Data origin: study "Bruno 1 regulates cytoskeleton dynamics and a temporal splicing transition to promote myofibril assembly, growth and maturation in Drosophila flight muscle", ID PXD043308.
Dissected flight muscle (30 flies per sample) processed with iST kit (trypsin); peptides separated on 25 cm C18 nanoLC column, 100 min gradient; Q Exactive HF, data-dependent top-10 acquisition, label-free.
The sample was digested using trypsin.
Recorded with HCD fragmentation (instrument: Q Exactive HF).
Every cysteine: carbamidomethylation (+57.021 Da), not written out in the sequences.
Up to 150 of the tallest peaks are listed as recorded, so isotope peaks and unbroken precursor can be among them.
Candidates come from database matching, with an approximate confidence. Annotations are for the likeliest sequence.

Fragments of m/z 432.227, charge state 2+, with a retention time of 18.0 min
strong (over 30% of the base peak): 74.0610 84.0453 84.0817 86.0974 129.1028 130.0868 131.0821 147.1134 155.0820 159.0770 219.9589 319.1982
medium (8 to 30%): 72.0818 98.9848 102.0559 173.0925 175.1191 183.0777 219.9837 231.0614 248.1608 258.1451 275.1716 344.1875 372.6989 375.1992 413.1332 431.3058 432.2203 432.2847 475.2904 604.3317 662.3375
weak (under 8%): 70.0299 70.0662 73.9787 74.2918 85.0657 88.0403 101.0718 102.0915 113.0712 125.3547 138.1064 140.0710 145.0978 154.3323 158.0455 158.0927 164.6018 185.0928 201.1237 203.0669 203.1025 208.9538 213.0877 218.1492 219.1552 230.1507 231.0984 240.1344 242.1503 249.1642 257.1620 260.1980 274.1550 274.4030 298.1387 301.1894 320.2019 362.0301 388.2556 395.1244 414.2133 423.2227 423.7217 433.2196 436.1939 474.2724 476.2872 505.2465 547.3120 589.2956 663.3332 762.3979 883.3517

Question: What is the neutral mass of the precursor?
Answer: Result 862.439 Da; calc: (m/z − 1.00728) × 2.

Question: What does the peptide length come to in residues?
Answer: It has 8 residues.

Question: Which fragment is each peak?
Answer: 74.0610 is a1, 84.0453 is E-H2O immonium, 84.0817 is K-NH3 immonium, 86.0974 is L/I immonium, 101.0718 is Q immonium, 102.0559 is E immonium, 129.1028 is y1-H2O, 130.0868 is y1-NH3, 131.0821 is a2, 147.1134 is y1, 159.0770 is b2, 257.1620 is y2-H2O, 258.1451 is y2-NH3, 275.1716 is y2, 344.1875 is y6-H2O(2+), 372.6989 is y7-H2O(2+), 388.2556 is y3, 423.2227 is prec-H2O(2+), 423.7217 is prec-H2O(2+)+i, 475.2904 is y4, 604.3317 is y5, 762.3979 is y7

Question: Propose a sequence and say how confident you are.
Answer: TGTESLQK
Estimated probability: 99%

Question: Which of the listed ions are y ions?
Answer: y1, y2, y3, y4, y5 and y7.

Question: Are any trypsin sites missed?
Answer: Count: 0.